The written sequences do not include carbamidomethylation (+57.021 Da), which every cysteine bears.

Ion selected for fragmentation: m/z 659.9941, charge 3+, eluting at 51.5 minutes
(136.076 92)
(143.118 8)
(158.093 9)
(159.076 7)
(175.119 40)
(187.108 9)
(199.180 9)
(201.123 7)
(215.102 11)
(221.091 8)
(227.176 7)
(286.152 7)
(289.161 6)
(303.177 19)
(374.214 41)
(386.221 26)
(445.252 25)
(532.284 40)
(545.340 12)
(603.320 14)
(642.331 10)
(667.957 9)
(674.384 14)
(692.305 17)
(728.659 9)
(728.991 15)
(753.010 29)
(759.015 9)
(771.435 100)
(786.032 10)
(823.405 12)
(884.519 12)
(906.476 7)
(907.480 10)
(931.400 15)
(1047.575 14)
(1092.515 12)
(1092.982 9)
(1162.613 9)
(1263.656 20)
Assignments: y1 175.119 | y4 545.340 | y5 674.384 | y6 771.435 | y6²⁺ 386.221 | y7 884.519 | y8 1047.575 | y9 1162.613 | y10 1263.656 | b2 215.102 | b9 931.400 | y1-NH3 158.093 | a2 187.108 | int TV 201.123 | imm(Y) 136.076
Matches:
1) VDEGNTVTDYLPEEIKR 0.99
Calculated monoisotopic mass: 1976.9691 Da
Precursor mass error: -4.4 ppm
Intensity explained: 53%
Precursor neutral mass: 1976.960 Da
Order taken from the database: V1-D2, E3-V7, E14-K16

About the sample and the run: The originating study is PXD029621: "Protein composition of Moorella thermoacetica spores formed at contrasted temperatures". Source organism: Moorella thermoacetica ATCC 39073. Recorded for this sample: strain: ATCC 39073; material: spores; treatment: sporulation at 55 °C; medium: meat liver agar; extract: total spore protein extract. Enzymatic digestion was performed using trypsin. Mass spectrometer Exactive Plus, fragmentation HCD.